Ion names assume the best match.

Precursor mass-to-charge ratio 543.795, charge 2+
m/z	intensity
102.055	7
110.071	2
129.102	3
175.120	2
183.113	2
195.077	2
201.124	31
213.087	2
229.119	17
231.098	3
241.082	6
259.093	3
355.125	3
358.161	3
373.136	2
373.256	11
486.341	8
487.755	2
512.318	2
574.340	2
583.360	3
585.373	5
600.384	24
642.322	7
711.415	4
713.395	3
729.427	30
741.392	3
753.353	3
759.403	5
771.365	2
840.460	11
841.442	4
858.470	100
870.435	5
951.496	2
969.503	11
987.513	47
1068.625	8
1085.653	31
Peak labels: 102.055 (immonium E), 201.124 (a2), 229.119 (b2), 231.098 (EE-CO internal), 241.082 (EE-H2O internal), 259.093 (EE internal), 355.125 (EEN-H2O internal), 358.161 (b3), 373.136 (EEN internal), 373.256 (y3), 486.341 (y4), 583.360 (y5-NH3), 600.384 (y5), 711.415 (y6-H2O), 729.427 (y6), 840.460 (y7-H2O), 841.442 (y7-NH3), 858.470 (y7), 870.435 (b7), 951.496 (b8-H2O), 969.503 (b8), 987.513 (y8)
Potential peptides:
- VEEENIRVV (prob. 99%)
PTMs: none
Elemental formula: C46H79N13O17
Calculated mass: 1085.5717 Da
Matched intensity: 79%
Bond coverage: 8 of 8
Source protein: WD repeat-containing protein 75 (WDR75, Q8IWA0)
Position in protein: 2-10
Species: Homo sapiens
Residues the ladder does not order: none

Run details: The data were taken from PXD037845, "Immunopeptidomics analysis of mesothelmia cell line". Origin (species): Homo sapiens. No protease digestion was performed before the peptides were measured. Spectrometer: Orbitrap Fusion.